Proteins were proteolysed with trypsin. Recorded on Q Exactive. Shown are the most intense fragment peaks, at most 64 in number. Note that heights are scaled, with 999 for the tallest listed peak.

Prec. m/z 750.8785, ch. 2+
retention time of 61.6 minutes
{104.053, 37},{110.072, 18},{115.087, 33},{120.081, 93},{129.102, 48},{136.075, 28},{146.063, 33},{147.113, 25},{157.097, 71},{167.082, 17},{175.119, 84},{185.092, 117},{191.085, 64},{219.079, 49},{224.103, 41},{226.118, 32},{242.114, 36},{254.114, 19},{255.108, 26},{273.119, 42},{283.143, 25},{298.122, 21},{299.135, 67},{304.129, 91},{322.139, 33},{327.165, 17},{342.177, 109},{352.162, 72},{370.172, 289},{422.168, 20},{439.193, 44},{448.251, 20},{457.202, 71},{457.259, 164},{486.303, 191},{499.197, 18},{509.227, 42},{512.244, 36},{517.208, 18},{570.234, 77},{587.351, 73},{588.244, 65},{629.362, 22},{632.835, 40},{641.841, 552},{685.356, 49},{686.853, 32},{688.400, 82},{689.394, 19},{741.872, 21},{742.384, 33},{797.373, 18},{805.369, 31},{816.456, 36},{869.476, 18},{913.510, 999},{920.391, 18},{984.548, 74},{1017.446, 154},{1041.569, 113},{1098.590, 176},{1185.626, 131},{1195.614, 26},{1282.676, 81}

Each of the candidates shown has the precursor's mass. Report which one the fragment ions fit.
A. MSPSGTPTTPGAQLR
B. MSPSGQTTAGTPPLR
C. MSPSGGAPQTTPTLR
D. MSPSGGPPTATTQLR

C, which is MSPSGGAPQTTPTLR.

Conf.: 0.99
Peaks accounted for: [(104.053, "imm M"), (157.097, "int(SP-CO)"), (167.082, "int(SP-H2O)"), (175.119, "y1"), (185.092, "int(SP)"), (191.085, "a2"), (219.079, "b2"), (224.103, "int(PSG-H2O)"), (226.118, "int(PQ)"), (242.114, "int(PSG)"), (273.119, "int(SGGA)"), (298.122, "b3-H2O"), (299.135, "int(PSGG)"), (327.165, "int(PQT)"), (370.172, "int(PSGGA)"), (448.251, "y8-H2O++"), (457.259, "y8++"), (486.303, "y4"), (499.197, "b6-H2O"), (517.208, "b6"), (570.234, "b7-H2O"), (587.351, "y5"), (588.244, "b7"), (632.835, "y13-H2O++"), (641.841, "y13++"), (685.356, "y14++"), (688.400, "y6"), (741.872, "precursor-H2O++"), (816.456, "y7"), (913.510, "y8"), (984.548, "y9"), (1041.569, "y10"), (1098.590, "y11"), (1185.626, "y12"), (1282.676, "y13")]
Further peaks fit a co-eluting peptide: SSFYPDGGDQETAK/2 at m/z 751.33, with y1 147.113, b3 322.139, y8 805.369, y9 920.391, y10 1017.446